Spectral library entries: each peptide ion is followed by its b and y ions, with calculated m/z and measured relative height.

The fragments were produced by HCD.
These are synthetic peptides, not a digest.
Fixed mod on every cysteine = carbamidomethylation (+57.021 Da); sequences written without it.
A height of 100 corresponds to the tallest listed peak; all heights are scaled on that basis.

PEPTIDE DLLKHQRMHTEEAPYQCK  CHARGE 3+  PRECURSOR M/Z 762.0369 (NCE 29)
147.113 38 y1
229.118 38 b2
307.143 72 y2
342.202 7 b3
435.202 7 y3
580.311 21 b9 2+
695.318 47 y5
759.878 30 b12 2+
766.355 18 y6
795.396 88 b13 2+
839.377 24 y13 2+
843.923 12 b14 2+
895.398 16 y7
907.907 100 y14 2+
925.454 26 b15 2+
971.954 32 y15 2+
989.484 38 b16 2+
1069.499 10 b17 2+
1125.488 14 y9

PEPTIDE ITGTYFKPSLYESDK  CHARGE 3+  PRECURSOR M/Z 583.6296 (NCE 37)
147.113 16 y1
215.139 21 b2
262.140 13 y2
321.142 1 y5 2+
349.172 30 y3
373.208 1 b4
469.727 5 y8 2+
478.214 16 y4
533.774 7 y9 2+
607.309 2 y10 2+
641.278 20 y5
688.840 4 y11 2+
739.364 2 y12 2+
754.362 9 y6
767.875 7 y13 2+
818.399 8 y14 2+
841.394 11 y7
938.447 100 y8
995.520 2 b9
1066.542 18 y9
1213.610 10 y10
1376.673 3 y11

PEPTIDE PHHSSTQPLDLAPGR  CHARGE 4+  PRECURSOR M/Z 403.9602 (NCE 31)
165.100 20 y3 2+
175.119 21 y1
200.619 3 y4 2+
230.109 2 b4 2+
232.140 10 y2
235.119 6 b2
324.148 4 b6 2+
329.193 100 y3
372.178 4 b3
388.178 49 b7 2+
400.230 23 y4
436.704 18 b8 2+
459.210 3 b4
493.246 3 b9 2+
513.314 18 y5
546.242 2 b5
550.760 27 b10 2+
607.302 2 b11 2+
628.341 31 y6
647.290 4 b6
775.348 34 b7
1100.512 5 b10

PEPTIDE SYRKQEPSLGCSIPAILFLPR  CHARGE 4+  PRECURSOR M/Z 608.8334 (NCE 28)
175.119 2 y1
251.103 1 b2
266.666 2 y4 2+
272.172 14 y2
323.208 8 y5 2+
379.750 4 y6 2+
382.868 2 b10 3+
385.256 27 y3
396.704 1 b6 2+
407.204 5 b3
436.212 1 b11 3+
463.795 100 y8 2+
465.222 3 b12 3+
488.746 1 b8 2+
502.917 2 b13 3+
532.324 97 y4
535.268 3 b14 3+
545.288 5 b9 2+
558.947 2 b15 3+
573.799 6 b10 2+
596.642 2 b16 3+
634.336 2 b17 3+
645.408 65 y5
653.814 17 b11 2+
663.357 2 b5
697.330 78 b12 2+
753.872 100 b13 2+
758.492 26 y6
792.400 4 b6
802.398 1 b14 2+
837.917 54 b15 2+
894.459 37 b16 2+
926.582 68 y8
951.001 8 b17 2+
1024.535 1 b18 2+
1506.737 1 b13

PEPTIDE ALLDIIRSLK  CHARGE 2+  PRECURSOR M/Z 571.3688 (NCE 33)
147.113 12 y1
185.128 57 b2
260.197 2 y2
298.213 7 b3
347.229 4 y3
365.253 9 y6 2+
398.258 1 b7 2+
413.239 16 b4
422.766 7 y7 2+
441.774 1 b8 2+
479.308 57 y8 2+
498.316 3 b9 2+
503.330 13 y4
526.324 3 b5
535.850 21 y9 2+
616.414 33 y5
729.498 39 y6
795.509 4 b7
844.525 100 y7
882.541 7 b8
957.609 88 y8
995.625 10 b9
1070.693 2 y9

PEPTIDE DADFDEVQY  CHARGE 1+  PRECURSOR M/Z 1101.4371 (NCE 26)
182.081 1 y1
187.071 3 b2
302.098 22 b3
310.140 17 y2
409.208 8 y3
449.167 18 b4
538.251 2 y4
564.194 27 b5
653.278 2 y5
693.236 100 b6
792.305 71 b7
800.346 2 y6
920.363 14 b8

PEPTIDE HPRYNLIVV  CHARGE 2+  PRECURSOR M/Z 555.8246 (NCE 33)
118.086 8 y1
217.155 26 y2
334.667 25 b5 2+
391.209 100 b6 2+
447.751 36 b7 2+
497.285 7 b8 2+
668.326 19 b5
781.410 88 b6
894.494 58 b7
973.583 22 y8
993.563 9 b8

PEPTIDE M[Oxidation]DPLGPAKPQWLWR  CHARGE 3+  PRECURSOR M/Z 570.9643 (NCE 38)
175.119 14 y1
263.070 21 b2
360.122 7 b3
361.198 7 y2
443.240 6 y6 2+
473.206 1 b4
474.282 6 y3
507.288 10 y7 2+
526.266 4 b10 2+
530.228 1 b5
542.806 2 y8 2+
591.333 8 y9 2+
619.843 24 y10 2+
660.362 14 y4
676.385 9 y11 2+
724.912 7 y12 2+
782.425 1 y13 2+
788.420 8 y5
885.473 100 y6
1013.568 8 y7
1084.605 6 y8
1181.658 5 y9
1238.679 9 y10
1351.763 1 y11

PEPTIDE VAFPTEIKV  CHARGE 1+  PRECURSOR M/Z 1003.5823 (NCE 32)
171.113 15 b2
246.181 32 y2
318.181 16 b3
359.265 14 y3
415.234 7 b4
488.308 14 y4
516.282 4 b5
589.356 3 y5
645.324 53 b6
686.408 100 y6
758.408 31 b7
833.477 41 y7
886.503 5 b8
904.514 17 y8

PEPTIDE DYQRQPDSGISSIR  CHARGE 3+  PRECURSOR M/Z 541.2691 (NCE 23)
175.119 5 y1
231.637 3 y4 2+
279.098 21 b2
288.179 5 y5 2+
346.162 14 b5 2+
360.206 6 y7 2+
375.235 14 y3
394.688 5 b6 2+
407.156 5 b3
452.201 14 b7 2+
462.267 93 y4
466.246 37 y9 2+
495.717 16 b8 2+
524.228 17 b9 2+
530.275 2 y10 2+
563.257 10 b4
575.351 16 y5
580.770 11 b10 2+
608.326 42 y11 2+
624.286 4 b11 2+
632.373 31 y6
672.355 100 y12 2+
691.316 38 b5
719.405 36 y7
834.432 8 y8
903.396 6 b7
931.484 11 y9
990.428 3 b8
1047.449 20 b9
1160.533 2 b10

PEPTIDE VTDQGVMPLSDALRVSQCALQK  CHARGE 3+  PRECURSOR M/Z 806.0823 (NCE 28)
147.113 5 y1
201.123 22 b2
275.171 5 y2
316.150 5 b3
388.255 3 y3
444.209 9 b4
501.230 12 b5
600.299 9 b6
619.323 2 y5
637.356 4 y11 2+
694.869 4 y12 2+
731.339 4 b7
738.385 6 y13 2+
742.382 2 b14 2+
747.382 2 y6
834.414 4 y7
835.433 3 b16 2+
843.454 100 y15 2+
908.974 100 y16 2+
958.508 20 y17 2+
987.019 68 y18 2+
1051.048 12 y19 2+
1108.562 23 y20 2+
1159.086 6 y21 2+

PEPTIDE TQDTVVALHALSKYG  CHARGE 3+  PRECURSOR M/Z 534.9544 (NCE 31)
230.114 87 b2
239.103 43 y2
345.140 20 b3
367.198 13 y3
388.208 25 y7 2+
444.751 9 y8 2+
446.188 4 b4
454.230 15 y4
480.269 25 y9 2+
529.803 47 y10 2+
567.314 20 y5
579.338 22 y11 2+
629.861 26 y12 2+
638.351 27 y6
687.375 100 y13 2+
751.404 8 y14 2+
764.412 10 b14 2+
775.410 27 y7
888.494 15 y8
959.531 23 y9
1058.599 17 y10
1157.668 5 y11